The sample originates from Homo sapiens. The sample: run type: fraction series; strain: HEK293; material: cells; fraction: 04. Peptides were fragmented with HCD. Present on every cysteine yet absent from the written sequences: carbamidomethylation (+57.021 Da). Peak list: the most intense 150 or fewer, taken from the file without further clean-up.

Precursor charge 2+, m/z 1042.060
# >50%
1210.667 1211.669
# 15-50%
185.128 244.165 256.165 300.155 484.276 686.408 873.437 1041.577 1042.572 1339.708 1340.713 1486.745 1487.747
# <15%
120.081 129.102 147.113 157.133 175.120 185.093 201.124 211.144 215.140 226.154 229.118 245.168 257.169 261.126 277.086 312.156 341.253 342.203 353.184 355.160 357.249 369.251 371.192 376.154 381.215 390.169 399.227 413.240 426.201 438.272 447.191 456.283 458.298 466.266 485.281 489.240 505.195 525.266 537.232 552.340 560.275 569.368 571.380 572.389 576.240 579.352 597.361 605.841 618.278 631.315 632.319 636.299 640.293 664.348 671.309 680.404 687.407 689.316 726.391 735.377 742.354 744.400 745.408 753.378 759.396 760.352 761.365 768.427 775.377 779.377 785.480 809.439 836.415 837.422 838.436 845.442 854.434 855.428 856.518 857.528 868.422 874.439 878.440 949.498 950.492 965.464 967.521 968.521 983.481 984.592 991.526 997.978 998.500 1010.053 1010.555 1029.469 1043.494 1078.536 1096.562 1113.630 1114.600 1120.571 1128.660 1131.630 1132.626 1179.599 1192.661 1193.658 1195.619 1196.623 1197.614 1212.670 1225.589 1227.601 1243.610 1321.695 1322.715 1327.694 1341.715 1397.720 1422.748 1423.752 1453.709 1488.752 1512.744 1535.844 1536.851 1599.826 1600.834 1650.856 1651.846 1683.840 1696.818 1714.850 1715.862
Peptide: ALALDLM[Oxidation]EPEQAVDLTLPK, 99%
Mods: oxidation on M7; Calculated mass: 2082.0919 Da; Explained intensity: 69%; Cleavages seen: 15 of 18; Protein match: X-ray repair cross-complementing protein 6 (XRCC6, P12956); Residues: 492-510; Protein's organism: Homo sapiens
Peaks accounted for: 147.113 y1, 244.165 y2, 357.249 y3, 458.298 y4, 571.380 y5, 686.408 y6, 785.480 y7, 856.518 y8, 1210.667 y11, 605.841 y11^2, 1339.708 y12, 1486.745 y13, 1599.826 y14, 1714.850 y15, 185.128 b2, 256.165 b3, 369.251 b4, 484.276 b5, 597.361 b6, 744.400 b7, 873.437 b8, 1227.601 b11, 129.102 y1-18, 226.154 y2-18, 1192.661 y11-18, 1321.695 y12-18, 1422.748 y13-64, 1650.856 y15-64, 466.266 b5-18, 579.352 b6-18, 726.391 b7-18, 809.439 b8-64, 157.133 a2, 341.253 a4, 456.283 a5, 569.368 a6, 845.442 a8, 1010.053 precursor-64^2, 201.124 internal-LD-28, 211.144 internal-LP, 215.140 internal-LT, 229.118 internal-LD, 261.126 internal-LM[Oxidation], 277.086 internal-M[Oxidation]E, 300.155 internal-ALD, 342.203 internal-LDL, 355.160 internal-PEQ, 376.154 internal-DLM[Oxidation], 390.169 internal-LM[Oxidation]E, 413.240 internal-LALD, 426.201 internal-PEQA, 489.240 internal-LDLM[Oxidation], 505.195 internal-DLM[Oxidation]E, 525.266 internal-PEQAV, 640.293 internal-PEQAVD, 245.168 y2 iso1, 257.169 b3 iso1, 485.281 b5 iso1, 572.389 y5 iso1, 687.407 y6 iso1, 745.408 b7 iso1, 857.528 y8 iso1, 874.439 b8 iso1, 1010.555 precursor-64^2 iso1, 1193.658 y11-18 iso1, 1211.669 y11 iso1, 1212.670 y11 iso2, 1340.713 y12 iso1, 1341.715 y12 iso2, 1423.752 y13-64 iso1, 1487.747 y13 iso1, 1488.752 y13 iso2, 1600.834 y14 iso1, 1651.846 y15-64 iso1, 1715.862 y15 iso1